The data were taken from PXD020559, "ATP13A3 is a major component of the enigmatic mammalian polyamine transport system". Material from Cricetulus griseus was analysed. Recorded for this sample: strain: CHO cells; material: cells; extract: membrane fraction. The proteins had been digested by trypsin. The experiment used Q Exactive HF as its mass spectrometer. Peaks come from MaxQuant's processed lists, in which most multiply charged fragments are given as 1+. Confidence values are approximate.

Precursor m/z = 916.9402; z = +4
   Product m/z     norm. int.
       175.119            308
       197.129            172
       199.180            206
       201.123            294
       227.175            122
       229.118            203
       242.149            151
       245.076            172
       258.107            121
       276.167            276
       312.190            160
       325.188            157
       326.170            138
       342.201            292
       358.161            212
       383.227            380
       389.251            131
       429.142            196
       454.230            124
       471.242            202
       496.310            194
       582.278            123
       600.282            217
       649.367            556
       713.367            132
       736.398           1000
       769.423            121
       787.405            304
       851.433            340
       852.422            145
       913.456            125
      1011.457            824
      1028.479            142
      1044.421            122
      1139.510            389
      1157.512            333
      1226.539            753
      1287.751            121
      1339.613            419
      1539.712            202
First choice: IIDLEEAEDEIEDIQQEITVLSQC[Carbamidomethyl]DSPYITR [99%]
PTMs: carbamidomethylation on C24
Elemental formula: C156H250N38O61S
Explained intensity: 74%
Backbone bonds with an ion: 16 of 30
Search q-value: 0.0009
Measured neutral mass: 3663.732 Da
Stretches of unproven order: L4-E6, A7-E8, I11-V20, P27-Y28
Labelled peaks: 175.119 -> y1 | 276.167 -> y2 | 389.251 -> y3 | 649.367 -> y5 | 325.188 -> y5++ | 736.398 -> y6 | 851.433 -> y7 | 1011.457 -> y8 | 1139.510 -> y9 | 1226.539 -> y10 | 1339.613 -> y11 | 227.175 -> b2 | 342.201 -> b3 | 713.367 -> b6 | 913.456 -> b8 | 1028.479 -> b9 | 1157.512 -> b10 | 199.180 -> a2 | 201.123 -> internal TV | 229.118 -> internal ID | 242.149 -> internal IQ | 245.076 -> internal ED | 258.107 -> internal QE | 358.161 -> internal DLE | 471.242 -> internal IDLE